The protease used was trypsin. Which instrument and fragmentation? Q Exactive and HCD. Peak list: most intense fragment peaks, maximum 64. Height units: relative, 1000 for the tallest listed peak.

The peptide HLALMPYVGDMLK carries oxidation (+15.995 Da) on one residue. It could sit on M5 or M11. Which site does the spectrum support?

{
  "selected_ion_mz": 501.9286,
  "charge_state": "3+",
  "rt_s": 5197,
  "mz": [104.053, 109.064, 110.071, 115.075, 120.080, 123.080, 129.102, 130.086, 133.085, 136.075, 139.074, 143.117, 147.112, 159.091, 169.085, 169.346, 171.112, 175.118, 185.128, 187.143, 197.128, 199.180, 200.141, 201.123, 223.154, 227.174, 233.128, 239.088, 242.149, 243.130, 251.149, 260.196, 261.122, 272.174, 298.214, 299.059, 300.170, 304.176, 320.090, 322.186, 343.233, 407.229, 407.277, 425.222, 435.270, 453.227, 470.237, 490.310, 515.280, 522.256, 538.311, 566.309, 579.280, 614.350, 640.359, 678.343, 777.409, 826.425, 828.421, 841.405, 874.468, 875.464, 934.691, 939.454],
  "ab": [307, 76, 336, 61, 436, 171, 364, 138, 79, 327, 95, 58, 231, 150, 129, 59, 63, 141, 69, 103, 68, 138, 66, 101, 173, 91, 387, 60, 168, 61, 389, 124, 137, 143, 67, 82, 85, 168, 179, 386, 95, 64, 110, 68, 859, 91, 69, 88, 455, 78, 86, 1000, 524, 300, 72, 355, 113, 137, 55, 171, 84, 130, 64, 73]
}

Evidence: b_5 at 566.309, y_5 at 579.280 and y_6 at 678.343. Fits M11. Does not fit M5. The answer is M11, corresponding to HLALMPYVGDM[Oxidation]LK.

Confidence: 99%
Matched peaks:
m/z 104.053: M immonium
m/z 110.071: H immonium
m/z 129.102: y_1-H2O
m/z 130.086: y_1-NH3
m/z 136.075: Y immonium
m/z 147.112: y_1
m/z 185.128: internal-LA
m/z 223.154: a_2
m/z 233.128: internal-PY-CO
m/z 251.149: b_2
m/z 260.196: y_2
m/z 261.122: internal-PY
m/z 298.214: internal-LAL
m/z 304.176: b_3-H2O
m/z 320.090: internal-GDM[Oxidation]
m/z 322.186: b_3
m/z 343.233: y_3-CH4SO
m/z 407.229: y_3
m/z 407.277: a_4
m/z 435.270: b_4
m/z 515.280: y_5-CH4SO
m/z 522.256: y_4
m/z 538.311: a_5
m/z 566.309: b_5
m/z 579.280: y_5
m/z 614.350: y_6-CH4SO
m/z 678.343: y_6
m/z 777.409: y_7-CH4SO
m/z 826.425: b_7
m/z 841.405: y_7
m/z 874.468: y_8-CH4SO